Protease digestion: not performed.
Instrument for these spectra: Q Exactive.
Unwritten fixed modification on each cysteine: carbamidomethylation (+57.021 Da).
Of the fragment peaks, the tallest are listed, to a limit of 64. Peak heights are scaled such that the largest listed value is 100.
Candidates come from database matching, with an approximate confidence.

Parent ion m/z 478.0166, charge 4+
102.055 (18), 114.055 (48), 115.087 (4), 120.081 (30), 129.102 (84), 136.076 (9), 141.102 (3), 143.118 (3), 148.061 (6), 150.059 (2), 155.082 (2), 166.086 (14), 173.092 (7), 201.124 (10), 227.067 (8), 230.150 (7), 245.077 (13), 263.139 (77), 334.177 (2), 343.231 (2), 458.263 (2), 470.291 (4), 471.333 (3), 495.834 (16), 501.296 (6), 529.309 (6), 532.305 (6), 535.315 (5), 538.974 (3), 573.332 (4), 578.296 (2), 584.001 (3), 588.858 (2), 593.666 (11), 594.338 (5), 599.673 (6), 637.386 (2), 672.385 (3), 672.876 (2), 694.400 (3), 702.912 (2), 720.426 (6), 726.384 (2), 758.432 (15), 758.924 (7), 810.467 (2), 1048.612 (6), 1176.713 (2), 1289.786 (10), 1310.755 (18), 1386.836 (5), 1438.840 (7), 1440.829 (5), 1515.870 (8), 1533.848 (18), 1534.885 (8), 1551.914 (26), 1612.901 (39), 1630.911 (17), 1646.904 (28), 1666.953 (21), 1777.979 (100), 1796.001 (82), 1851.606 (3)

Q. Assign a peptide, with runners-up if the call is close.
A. [+42.0106]-AEDIKTKIKNYKTAPF
Confidence in the match: 99%
Runners-up: none

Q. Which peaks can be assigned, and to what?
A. E immonium 102.055, b1 114.055, F immonium 120.081, Y immonium 136.076, int(TA-H2O) 155.082, y1 166.086, int(TA) 173.092, int(ED-H2O) 227.067, int(KT) 230.150, int(ED) 245.077, y2 263.139, y3 334.177, int(IKT) 343.231, int(DIKT) 458.263, int(IKTK) 471.333, y9-H2O++ 532.305, b9++ 535.315, y6 726.384, y11 1310.755, y12 1438.840, y13-NH3 1534.885, y13 1551.914, b14 1646.904, y14 1666.953, y15-H2O 1777.979, y15 1796.001

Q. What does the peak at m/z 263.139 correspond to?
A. That peak, m/z 263.139, is y2: the last 2 residues (PF), charge 1+.